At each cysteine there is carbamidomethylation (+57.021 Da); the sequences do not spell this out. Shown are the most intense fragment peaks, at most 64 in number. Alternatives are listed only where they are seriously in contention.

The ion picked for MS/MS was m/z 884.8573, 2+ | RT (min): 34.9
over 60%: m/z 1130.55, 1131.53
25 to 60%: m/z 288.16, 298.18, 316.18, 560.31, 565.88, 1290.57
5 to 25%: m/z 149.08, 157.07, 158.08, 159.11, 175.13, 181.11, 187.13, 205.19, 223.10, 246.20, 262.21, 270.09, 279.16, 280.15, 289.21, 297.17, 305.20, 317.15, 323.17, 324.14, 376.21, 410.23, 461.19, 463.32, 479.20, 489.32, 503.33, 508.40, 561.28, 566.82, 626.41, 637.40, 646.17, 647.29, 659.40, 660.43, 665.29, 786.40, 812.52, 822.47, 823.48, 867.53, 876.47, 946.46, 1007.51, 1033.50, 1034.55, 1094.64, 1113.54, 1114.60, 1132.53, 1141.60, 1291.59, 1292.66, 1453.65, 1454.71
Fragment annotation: 175.13: y1, 262.21: y2, 376.21: y3, 489.32: y4, 626.41: y5, 786.40: y6, 946.46: y7, 1033.50: y8, 1130.55: y9, 565.88: y9++, 1290.57: y10, 1453.65: y11, 316.18: b2, 479.20: b3, 157.07: y1-H2O, 508.40: y8-H2O++, 1113.54: y9-NH3, 298.18: b2-H2O, 461.19: b3-H2O, 288.16: a2, 159.11: Imm-W, 1034.55: y8 isotope, 1114.60: y9-NH3 isotope, 1131.53: y9 isotope, 1291.59: y10 isotope, 1454.71: y11 isotope
Sequences that fit: {"EWYCPSCCHINSR": "firm, 99%"}
Modified residues: only the fixed ones; Monoisotopic mass: 1767.6916 Da; Error: +4.8 ppm; Protein match: RanBP2-type domain-containing protein (Tb10.70.1120, Q38B22)

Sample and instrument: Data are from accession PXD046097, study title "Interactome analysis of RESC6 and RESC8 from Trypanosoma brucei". The sample under study is from Trypanosoma brucei. Sample details: strain: procyclic form 29-13; material: mitochondrial extract; extract: streptavidin pulldown of biotinylated proteins; genotype: RESC6-TurboID, RESC14 RNAi. The digesting enzyme was trypsin. How were the spectra acquired? On Orbitrap Fusion Lumos, using HCD. The fragment scans are low resolution (about ±0.5 m/z).